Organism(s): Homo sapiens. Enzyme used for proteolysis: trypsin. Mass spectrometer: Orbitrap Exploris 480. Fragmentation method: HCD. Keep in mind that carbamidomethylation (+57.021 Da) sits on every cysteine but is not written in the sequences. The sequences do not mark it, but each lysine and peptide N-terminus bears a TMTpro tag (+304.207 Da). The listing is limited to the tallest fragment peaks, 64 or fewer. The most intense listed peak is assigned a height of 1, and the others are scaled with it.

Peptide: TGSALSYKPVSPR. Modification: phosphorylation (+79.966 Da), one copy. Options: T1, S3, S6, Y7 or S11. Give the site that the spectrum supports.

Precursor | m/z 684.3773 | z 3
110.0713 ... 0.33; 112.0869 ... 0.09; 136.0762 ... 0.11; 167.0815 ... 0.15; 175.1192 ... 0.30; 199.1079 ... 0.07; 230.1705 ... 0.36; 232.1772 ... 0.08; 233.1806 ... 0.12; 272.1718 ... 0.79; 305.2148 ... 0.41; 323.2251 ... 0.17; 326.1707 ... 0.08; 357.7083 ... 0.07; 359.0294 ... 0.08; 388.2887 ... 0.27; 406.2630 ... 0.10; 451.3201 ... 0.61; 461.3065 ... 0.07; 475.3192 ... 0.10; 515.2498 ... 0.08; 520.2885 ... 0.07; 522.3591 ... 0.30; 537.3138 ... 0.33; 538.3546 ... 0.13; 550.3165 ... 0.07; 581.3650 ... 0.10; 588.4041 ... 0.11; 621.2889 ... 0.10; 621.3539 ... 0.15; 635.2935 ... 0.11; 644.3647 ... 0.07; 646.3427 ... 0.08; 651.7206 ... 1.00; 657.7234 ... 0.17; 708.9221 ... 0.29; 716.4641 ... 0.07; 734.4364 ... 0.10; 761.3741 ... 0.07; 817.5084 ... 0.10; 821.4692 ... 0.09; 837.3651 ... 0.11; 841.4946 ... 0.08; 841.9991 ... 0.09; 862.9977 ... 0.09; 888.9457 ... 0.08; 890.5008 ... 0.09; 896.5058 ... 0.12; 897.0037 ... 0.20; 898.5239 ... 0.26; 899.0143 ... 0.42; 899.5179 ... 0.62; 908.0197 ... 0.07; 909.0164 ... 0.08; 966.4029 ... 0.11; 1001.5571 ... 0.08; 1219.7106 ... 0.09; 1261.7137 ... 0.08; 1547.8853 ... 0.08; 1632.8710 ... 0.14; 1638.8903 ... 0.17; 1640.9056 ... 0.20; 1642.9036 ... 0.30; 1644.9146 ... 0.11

So it is S11: TGSALSYKPVS(ph)PR. It is S11, and not Y7, that fits y5 at 635.2935 and b8++ at 708.9221. Evidence: y5 at 635.2935, b8++ at 708.9221 and b6 at 821.4692. Fits S11. Does not fit S6. Evidence: b4 at 621.3539, y5 at 635.2935 and b8++ at 708.9221. Fits S11. Does not fit S3.

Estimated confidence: 0.99
Annotation: 651.7206 (prec-H3PO4+++) | 272.1718 (y2) | 305.2148 (intact tag) | 537.3138 (y5-H3PO4) | 175.1192 (y1) | 708.9221 (b8++) | 621.3539 (b4) | 136.0762 (Imm-Y) | 635.2935 (y5) | 406.2630 (b1) | 734.4364 (b5) | 112.0869 (Imm-R-NH3) | 1219.7106 (y8-H3PO4) | 821.4692 (b6) | 841.9991 (b11-H3PO4++ isotope) | 1547.8853 (y12-H3PO4) | 841.4946 (b11-H3PO4++) | 550.3165 (b3)